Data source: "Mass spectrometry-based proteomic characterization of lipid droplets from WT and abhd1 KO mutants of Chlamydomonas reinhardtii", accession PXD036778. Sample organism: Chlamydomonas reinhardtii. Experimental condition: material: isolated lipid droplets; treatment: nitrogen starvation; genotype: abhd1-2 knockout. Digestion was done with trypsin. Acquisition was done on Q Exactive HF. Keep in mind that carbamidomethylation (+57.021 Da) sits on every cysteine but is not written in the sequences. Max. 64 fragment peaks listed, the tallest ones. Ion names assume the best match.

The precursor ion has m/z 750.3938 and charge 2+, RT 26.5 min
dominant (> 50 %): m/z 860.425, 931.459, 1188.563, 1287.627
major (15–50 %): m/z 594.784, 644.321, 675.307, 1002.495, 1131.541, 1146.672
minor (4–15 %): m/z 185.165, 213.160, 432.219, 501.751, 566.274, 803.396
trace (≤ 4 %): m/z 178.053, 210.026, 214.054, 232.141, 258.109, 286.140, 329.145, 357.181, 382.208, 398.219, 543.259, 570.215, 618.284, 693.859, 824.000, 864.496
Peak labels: 1188.563: y13; 1287.627: y14; 860.425: y9; 931.459: y10; 1002.495: y11; 675.307: y7; 644.321: y14²⁺; 1131.541: y12; 594.784: y13²⁺; 803.396: y8; 213.160: b2; 501.751: y11²⁺; 185.165: a2; 566.274: y12²⁺; 432.219: y4; 232.141: y2; 864.496: b10-H2O; 618.284: y6; 693.859: y15²⁺; 258.109: int. GEA; 286.140: int. VGE; 543.259: y5-H2O; 329.145: int. GEAA
What it could be:
1. LVVGEAAGKGGEAEGR (99%)
PTMs: none
Molecular formula: C62H106N20O23
Calculated monoisotopic mass: 1498.7740 Da
Precursor error: -0.6 ppm
Share of listed intensity explained: 93%
Bond coverage: 12 of 15
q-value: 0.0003